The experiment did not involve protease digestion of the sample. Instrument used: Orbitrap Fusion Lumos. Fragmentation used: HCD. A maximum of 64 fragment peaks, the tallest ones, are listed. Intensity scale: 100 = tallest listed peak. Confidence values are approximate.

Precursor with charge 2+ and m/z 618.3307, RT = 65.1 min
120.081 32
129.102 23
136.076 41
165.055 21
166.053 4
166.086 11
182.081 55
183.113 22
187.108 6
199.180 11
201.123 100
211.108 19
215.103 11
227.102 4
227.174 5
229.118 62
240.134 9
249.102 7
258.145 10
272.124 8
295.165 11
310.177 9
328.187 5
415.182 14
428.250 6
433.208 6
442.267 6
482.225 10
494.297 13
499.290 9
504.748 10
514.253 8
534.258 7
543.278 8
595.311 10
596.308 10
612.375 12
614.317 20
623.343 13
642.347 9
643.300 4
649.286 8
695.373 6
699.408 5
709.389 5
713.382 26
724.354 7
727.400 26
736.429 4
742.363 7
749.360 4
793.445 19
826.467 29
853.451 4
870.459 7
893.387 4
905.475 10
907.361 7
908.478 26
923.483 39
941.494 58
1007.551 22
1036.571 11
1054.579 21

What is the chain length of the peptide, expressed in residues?
Its length is 11 residues.

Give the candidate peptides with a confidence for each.
EVVDGLEKAIY
Chance of being right: 0.99

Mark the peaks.
immonium Y	136.08
y1	182.08
internal VD-CO	187.11
a2	201.12
b2-H2O	211.11
internal VD	215.10
b2	229.12
internal EK-H2O	240.13
internal EK	258.15
internal VDG	272.12
y2	295.17
b3-H2O	310.18
b3	328.19
internal DGLE	415.18
internal GLEK	428.25
internal LEKA	442.27
b5-H2O	482.23
y4	494.30
b6-H2O	595.31
y5	623.34
b7-H2O	724.35
y6	736.43
b7	742.36
y7	793.45
b8	870.46
y8	908.48
b9-H2O	923.48
b9	941.49
y9	1007.55
b10-H2O	1036.57
b10	1054.58

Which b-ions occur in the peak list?
b2, b3, b7, b8, b9 and b10.

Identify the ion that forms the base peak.
The ion a2 gives the peak at m/z 201.123; it corresponds to the first 2 residues (EV), charge 1+, minus CO.

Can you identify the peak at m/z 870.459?
The peak at m/z 870.459 is the ion b8, which here means the first 8 residues (EVVDGLEK), charge 1+.